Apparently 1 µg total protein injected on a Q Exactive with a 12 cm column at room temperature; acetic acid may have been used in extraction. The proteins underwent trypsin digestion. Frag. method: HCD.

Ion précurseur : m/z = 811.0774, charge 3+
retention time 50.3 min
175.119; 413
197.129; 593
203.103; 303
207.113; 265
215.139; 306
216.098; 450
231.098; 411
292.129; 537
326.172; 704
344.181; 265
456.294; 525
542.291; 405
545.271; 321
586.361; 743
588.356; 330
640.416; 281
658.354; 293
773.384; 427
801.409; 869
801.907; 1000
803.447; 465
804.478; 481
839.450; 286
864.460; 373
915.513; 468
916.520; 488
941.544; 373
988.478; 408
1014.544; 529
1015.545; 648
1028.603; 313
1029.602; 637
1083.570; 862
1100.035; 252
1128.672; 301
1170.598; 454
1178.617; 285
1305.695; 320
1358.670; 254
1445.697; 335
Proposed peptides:
1. ITEIGGSNLTSGMSPFGGHAASAIR (good)
PTMs: none
Precursor error: +5.8 ppm
Cleavages seen: 10 of 24
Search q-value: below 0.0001
Neutral mass: 2430.210 Da
Order not fixed by the main ion series: I4-S11, G12-M13, G17-H19, A20-I24
Interpreted peaks: 175.119 [y(1)] | 197.129 [b(2)-H2O] | 215.139 [b(2)] | 326.172 [b(3)-H2O] | 344.181 [b(3)] | 542.291 [y(11) 2+] | 588.356 [y(6)] | 773.384 [y(24) 3+] | 839.450 [y(9)] | 1083.570 [y(11)] | 1100.035 [y(23)-H2O 2+] | 1170.598 [y(12)] | 1358.670 [y(14)] | 1445.697 [b(15)]